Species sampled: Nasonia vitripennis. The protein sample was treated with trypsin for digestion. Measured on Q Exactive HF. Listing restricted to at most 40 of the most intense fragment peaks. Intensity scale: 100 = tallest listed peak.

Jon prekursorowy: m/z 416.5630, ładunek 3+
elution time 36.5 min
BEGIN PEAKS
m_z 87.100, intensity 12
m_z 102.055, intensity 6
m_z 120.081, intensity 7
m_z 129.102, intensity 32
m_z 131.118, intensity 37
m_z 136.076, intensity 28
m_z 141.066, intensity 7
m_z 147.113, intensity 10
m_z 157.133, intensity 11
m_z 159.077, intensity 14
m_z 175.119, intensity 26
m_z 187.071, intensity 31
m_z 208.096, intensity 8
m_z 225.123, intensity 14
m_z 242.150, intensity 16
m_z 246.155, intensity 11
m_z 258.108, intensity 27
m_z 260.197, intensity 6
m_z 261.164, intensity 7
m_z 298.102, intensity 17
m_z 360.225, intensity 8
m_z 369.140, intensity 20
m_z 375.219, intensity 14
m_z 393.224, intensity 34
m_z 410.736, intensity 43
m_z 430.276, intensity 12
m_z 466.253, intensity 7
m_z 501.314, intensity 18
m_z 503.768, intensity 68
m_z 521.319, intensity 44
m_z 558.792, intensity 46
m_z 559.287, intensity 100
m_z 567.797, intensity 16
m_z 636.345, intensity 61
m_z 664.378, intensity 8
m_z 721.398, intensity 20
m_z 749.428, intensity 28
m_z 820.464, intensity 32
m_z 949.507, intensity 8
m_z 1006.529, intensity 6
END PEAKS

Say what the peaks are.
y1 175.12 | y2 246.16 | y3 393.22 | y4 521.32 | y4^2+ 261.16 | y5 636.35 | y6 749.43 | y6^2+ 375.22 | y7 820.46 | y7^2+ 410.74 | y8 949.51 | y9 1006.53 | y9^2+ 503.77 | y10^2+ 567.80 | b2 242.15 | y8-18^2+ 466.25 | y10-18^2+ 558.79 | y10-17^2+ 559.29 | b2-17 225.12 | internal GE-28 159.08 | internal GE 187.07 | internal GEA 258.11 | E immonium 102.06 | F immonium 120.08

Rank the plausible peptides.
IQGEALDKFAR
Certainty: 99%